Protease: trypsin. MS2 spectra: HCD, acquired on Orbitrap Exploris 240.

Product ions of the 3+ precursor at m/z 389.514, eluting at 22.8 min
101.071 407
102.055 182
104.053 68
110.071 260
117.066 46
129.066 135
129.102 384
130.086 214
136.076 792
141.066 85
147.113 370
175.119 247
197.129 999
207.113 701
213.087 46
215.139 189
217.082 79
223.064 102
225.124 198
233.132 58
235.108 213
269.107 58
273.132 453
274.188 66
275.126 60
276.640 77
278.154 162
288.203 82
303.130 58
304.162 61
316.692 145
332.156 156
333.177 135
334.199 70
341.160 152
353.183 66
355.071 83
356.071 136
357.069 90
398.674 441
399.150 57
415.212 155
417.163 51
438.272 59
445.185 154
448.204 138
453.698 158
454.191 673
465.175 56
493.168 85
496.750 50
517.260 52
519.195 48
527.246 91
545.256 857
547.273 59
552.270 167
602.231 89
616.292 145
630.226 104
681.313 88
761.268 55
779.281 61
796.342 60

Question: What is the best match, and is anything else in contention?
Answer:
#1 ELQDEHHMK (confidence 99%)

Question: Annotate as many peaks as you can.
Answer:
  147.11 y1
  278.15 y2
  415.21 y3
  552.27 y4
  276.64 y4^2
  681.31 y5
  341.16 y5^2
  796.34 y6
  398.67 y6^2
  129.10 y1-18
  130.09 y1-17
  332.16 y5-18^2
  453.70 y7-18^2
  454.19 y7-17^2
  225.12 b2-18
  353.18 b3-18
  102.06 a1
  215.14 a2
  519.20 DEHH internal
  101.07 imm. Q
  104.05 imm. M
  110.07 imm. H

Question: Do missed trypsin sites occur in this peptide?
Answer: It has none.

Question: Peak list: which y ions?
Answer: y1, y2, y3, y4, y5 and y6.

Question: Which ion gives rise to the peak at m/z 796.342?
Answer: The peak at m/z 796.342 is y6: the last 6 residues (DEHHMK), charge 1+.